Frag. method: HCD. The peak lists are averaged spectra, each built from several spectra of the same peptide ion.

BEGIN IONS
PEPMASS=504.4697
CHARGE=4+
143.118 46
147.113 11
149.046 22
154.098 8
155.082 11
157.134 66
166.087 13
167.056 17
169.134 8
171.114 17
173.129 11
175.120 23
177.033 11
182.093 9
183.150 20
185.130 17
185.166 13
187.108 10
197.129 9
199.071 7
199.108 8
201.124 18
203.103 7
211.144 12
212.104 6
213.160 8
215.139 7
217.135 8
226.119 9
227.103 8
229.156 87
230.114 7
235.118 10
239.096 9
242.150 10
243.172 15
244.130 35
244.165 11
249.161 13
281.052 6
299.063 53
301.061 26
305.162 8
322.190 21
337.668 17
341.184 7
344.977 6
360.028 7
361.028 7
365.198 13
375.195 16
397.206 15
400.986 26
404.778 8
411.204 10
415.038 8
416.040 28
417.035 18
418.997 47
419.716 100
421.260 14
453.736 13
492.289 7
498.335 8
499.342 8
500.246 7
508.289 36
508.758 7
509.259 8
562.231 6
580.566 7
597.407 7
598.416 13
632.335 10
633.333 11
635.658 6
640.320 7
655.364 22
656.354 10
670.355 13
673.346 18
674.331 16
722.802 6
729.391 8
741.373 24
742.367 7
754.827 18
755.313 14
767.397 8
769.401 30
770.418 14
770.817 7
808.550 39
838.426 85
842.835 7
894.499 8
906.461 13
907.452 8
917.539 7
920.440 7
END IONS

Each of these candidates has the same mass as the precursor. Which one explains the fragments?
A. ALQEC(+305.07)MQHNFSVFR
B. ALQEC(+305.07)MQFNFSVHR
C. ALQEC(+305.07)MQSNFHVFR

A fits best. Matched b and y ions by option: 9 for A, 4 for B and 6 for C.

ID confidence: 0.99
What each peak is:
| m/z | ion |
|---|---|
| 175.120 | y1 |
| 322.190 | y2 |
| 421.260 | y3 |
| 508.289 | y4 |
| 655.364 | y5 |
| 769.401 | y6 |
| 906.461 | y7 |
| 453.736 | y7^2 |
| 185.130 | b2 |
| 305.162 | y2-NH3 |
| 508.758 | y8-H2O^2 |
| 509.259 | y8-NH3^2 |
| 842.835 | y11-H2O^2 |
| 157.134 | a2 |
| 907.452 | y7 isotope |